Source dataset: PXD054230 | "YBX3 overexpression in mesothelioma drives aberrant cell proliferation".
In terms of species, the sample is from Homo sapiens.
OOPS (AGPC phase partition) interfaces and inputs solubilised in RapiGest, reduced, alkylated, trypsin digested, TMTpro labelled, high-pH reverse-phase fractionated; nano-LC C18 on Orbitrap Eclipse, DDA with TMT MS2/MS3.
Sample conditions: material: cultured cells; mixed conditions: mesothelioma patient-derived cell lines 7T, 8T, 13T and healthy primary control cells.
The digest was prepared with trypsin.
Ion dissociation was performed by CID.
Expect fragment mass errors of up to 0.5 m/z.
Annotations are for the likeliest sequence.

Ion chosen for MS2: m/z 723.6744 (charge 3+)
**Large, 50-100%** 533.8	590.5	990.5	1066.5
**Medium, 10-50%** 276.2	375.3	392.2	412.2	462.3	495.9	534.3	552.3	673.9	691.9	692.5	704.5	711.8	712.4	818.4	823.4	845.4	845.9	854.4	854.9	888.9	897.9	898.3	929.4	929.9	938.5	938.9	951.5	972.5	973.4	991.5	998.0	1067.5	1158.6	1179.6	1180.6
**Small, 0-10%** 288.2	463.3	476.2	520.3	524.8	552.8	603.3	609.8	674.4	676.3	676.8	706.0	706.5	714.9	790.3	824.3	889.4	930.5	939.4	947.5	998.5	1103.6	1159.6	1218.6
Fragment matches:
| m/z | ion |
|---|---|
| 276.2 | y2 |
| 375.3 | y3 |
| 392.2 | b1 |
| 412.2 | b5^2 |
| 462.3 | y4 |
| 463.3 | y4 iso1 |
| 495.9 | y9^2 |
| 520.3 | b2 |
| 533.8 | b7^2 |
| 552.3 | y10^2 |
| 590.5 | b8^2 or y5 |
| 609.8 | y11^2 |
| 673.9 | y12^2 |
| 676.3 | b10^2 |
| 692.5 | b4 |
| 704.5 | y6 |
| 790.3 | b12^2 |
| 818.4 | y7 |
| 823.4 | b5 |
| 824.3 | b5 iso1 |
| 845.4 | b13-18^2 |
| 854.4 | b13^2 |
| 888.9 | b14-18^2 |
| 889.4 | y16^2 |
| 897.9 | b14^2 |
| 938.5 | b15-18^2 |
| 947.5 | b15^2 |
| 951.5 | b6 |
| 972.5 | y9-18 |
| 973.4 | y9-17 |
| 990.5 | y9 |
| 991.5 | y9 iso1 |
| 998.0 | b16^2 |
| 1066.5 | b7 |
| 1067.5 | b7 iso1 |
| 1103.6 | y10 |
| 1179.6 | b8 |
| 1180.6 | b8 iso1 |
| 1218.6 | y11 |
Sequences that fit:
#1 (+304.21)-SQGDMQDLN(+0.98)GNNQSVTR: probable, 95%
Modifications: a TMTpro tag on the N-terminus and deamidation on N9
Theoretical neutral mass: 2168.0089 Da
Share of listed intensity explained: 72%
Backbone bonds with an ion: 14 of 16
Protein: Signal transducer and activator of transcription 3 (STAT3, P40763)
Residues: 181-197
Protein's organism: Homo sapiens